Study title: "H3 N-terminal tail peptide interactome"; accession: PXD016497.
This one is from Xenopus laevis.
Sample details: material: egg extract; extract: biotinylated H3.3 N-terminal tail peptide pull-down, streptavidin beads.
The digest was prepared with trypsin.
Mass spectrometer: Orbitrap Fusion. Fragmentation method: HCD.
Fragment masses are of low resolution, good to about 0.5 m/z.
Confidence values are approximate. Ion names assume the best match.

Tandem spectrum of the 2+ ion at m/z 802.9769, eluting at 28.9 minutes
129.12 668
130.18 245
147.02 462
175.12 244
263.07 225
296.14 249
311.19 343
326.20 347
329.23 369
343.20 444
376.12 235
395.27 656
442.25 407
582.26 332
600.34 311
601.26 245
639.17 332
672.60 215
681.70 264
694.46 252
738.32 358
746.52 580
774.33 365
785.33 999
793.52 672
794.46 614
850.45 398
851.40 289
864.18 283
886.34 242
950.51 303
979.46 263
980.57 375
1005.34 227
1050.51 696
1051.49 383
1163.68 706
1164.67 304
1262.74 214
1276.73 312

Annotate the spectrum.
y1-H2O+ 129.12 | y1+ 147.02 | b3-H2O+ 311.19 | y3-NH3+ 326.20 | b3+ 329.23 | y3+ 343.20 | b4+ 442.25 | y5+ 600.34 | y11++ 639.17 | b7-NH3+ 738.32 | y13++ 746.52 | y7+ 850.45 | y8+ 979.46 | b9+ 1005.34 | y9+ 1050.51 | y9+ M+1 1051.49 | y10+ 1163.68 | y10+ M+1 1164.67 | b11+ 1262.74 | y11+ 1276.73

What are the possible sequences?
LSQILAEHLTRPVK
Estimated confidence: secure, 99%

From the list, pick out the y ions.
y1, y3, y5, y7, y8, y9, y10, y11 and y13.

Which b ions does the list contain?
b3, b4, b9 and b11.

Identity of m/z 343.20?
The peak at m/z 343.20 belongs to y3+, i.e. the last 3 residues (PVK), charge 1+.

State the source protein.
Vitellogenin B1 (vtg b1, Q7SZF6), residues 95 to 108 (not unique: other genes encoding it, 1).